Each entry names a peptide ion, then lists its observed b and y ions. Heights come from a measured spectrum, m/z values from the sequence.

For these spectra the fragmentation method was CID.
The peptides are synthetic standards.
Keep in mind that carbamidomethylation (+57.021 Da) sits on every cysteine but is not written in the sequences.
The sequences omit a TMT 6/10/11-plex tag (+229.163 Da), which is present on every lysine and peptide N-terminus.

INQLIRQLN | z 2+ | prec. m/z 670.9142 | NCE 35
246.145	1	y2
322.198	1	y5++
343.254	37	b1
374.203	2	y3
442.769	20	y7++
457.297	12	b2
484.316	59	b6++
499.791	2	y8++
530.305	19	y4
548.345	42	b7++
585.356	33	b3
604.887	100	b8++
643.389	23	y5
698.440	51	b4
756.473	10	y6
811.524	62	b5
884.531	11	y7
967.625	7	b6
998.574	42	y8
1095.684	7	b7

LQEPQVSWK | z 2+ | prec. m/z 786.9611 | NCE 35
343.254	17	b1
376.276	14	y1
471.313	25	b2
562.355	14	y2
600.355	90	b3
615.838	2	y8++
649.387	32	y3
697.408	2	b4
748.456	10	y4
825.467	10	b5
876.514	3	y5
924.535	17	b6
973.567	100	y6
1011.567	10	b7
1102.609	17	y7
1197.646	6	b8
1230.668	25	y8

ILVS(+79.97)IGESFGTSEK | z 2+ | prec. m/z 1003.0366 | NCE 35
343.254	11	b1
376.276	51	y1
456.338	11	b2
492.764	3	y7++
505.318	7	y2
555.407	10	b3
557.285	4	y8++
585.796	11	y9++
592.350	3	y3
642.338	2	y10++
693.398	12	y4
722.405	6	b4
725.837	7	y11++
750.419	12	y5
775.371	10	y12++
831.913	17	y13++
835.489	6	b5
892.511	20	b6
897.488	14	y6
984.520	100	y7
1021.553	9	b7
1108.585	4	b8
1113.562	6	y8
1170.584	20	y9
1255.654	3	b9
1283.668	10	y10
1312.675	3	b10
1413.723	4	b11
1450.666	3	y11
1500.755	1	b12
1549.735	4	y12
1629.797	6	b13
1662.819	6	y13

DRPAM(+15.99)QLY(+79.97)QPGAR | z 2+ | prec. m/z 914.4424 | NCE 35
345.197	42	b1
400.230	30	y4
442.705	1	y7++
472.745	1	b6++
501.298	29	b2
528.289	8	y5
529.287	3	b7++
598.351	2	b3
615.771	1	y10++
669.388	11	b4
714.831	6	b9++
742.347	100	y12++
763.357	3	b10++
771.319	12	y6
791.868	7	b11++
816.424	14	b5
827.387	17	b12++
884.403	80	y7
944.482	4	b6
1012.461	4	y8
1057.566	7	b7
1159.497	7	y9
1230.534	10	y10
1300.596	8	b8
1327.586	23	y11
1428.654	13	b9
1483.688	20	y12
1582.729	4	b11
1653.766	5	b12

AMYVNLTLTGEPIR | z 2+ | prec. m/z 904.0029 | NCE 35
288.203	1	y2
301.207	40	b1
385.256	50	y3
432.248	72	b2
514.298	3	y4
571.320	18	y5
595.311	99	b3
606.851	1	y11++
672.367	29	y6
688.383	1	y12++
694.380	65	b4
785.452	26	y7
808.422	68	b5
886.499	64	y8
921.507	47	b6
999.583	35	y9
1022.554	40	b7
1113.626	100	y10
1135.638	17	b8
1212.695	75	y11
1236.686	22	b9
1293.707	6	b10
1375.758	59	y12
1422.750	56	b11
1506.798	54	y13
1519.803	2	b12
1632.887	10	b13

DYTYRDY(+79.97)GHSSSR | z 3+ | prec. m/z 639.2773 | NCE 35
262.151	4	y2
345.197	12	b1
349.183	5	y3
436.215	9	y4
437.166	4	y7++
464.740	11	b5++
494.680	6	y8++
508.260	6	b2
522.253	23	b6++
572.730	10	y9++
573.274	10	y5
609.308	33	b3
630.295	100	y6
643.768	1	b7++
654.262	5	y10++
672.279	7	b8++
740.808	6	b9++
772.371	6	b4
784.324	3	b10++
786.317	18	y12++
827.840	4	b11++
871.356	11	b12++
873.325	8	y7
988.352	6	y8
1043.500	2	b6